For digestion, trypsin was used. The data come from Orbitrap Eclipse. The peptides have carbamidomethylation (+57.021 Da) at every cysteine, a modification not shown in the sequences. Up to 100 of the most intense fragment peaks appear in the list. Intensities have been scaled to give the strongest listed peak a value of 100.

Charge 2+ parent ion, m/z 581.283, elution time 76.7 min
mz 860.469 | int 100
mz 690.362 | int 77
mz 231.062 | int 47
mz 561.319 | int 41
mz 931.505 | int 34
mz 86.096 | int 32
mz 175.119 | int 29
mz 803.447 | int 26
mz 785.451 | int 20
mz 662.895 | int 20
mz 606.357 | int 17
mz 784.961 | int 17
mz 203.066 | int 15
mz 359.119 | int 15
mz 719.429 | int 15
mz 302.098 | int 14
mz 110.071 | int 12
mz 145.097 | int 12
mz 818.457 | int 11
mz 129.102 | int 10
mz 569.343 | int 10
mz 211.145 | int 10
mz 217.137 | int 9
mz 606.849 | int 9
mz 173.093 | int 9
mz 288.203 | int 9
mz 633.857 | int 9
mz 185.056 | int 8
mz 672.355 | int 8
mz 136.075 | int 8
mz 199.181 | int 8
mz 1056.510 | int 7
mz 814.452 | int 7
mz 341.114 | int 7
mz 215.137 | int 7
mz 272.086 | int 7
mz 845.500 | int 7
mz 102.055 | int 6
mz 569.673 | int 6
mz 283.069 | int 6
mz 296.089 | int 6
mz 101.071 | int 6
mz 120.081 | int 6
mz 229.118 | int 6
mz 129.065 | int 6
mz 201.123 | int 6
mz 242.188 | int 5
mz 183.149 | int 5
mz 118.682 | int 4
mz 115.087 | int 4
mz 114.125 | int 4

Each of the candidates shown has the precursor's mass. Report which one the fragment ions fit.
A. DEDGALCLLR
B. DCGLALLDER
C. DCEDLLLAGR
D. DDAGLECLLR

DDAGLECLLR, labeled D. Compare the matched b and y ions: 3 for A, 1 for B, 1 for C and 10 for D.

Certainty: 99%
Fragment assignments: imm(L/I) (86.096); internal AG-28 (101.071); imm(E) (102.055); internal AG (129.065); y1 (175.119); a2 (203.066); b2 (231.062); y2 (288.203); b3 (302.098); b4-18 (341.114); b4 (359.119); y4 (561.319); y5-18 (672.355); y5 (690.362); y6 (803.447); y7 (860.469); y8 (931.505)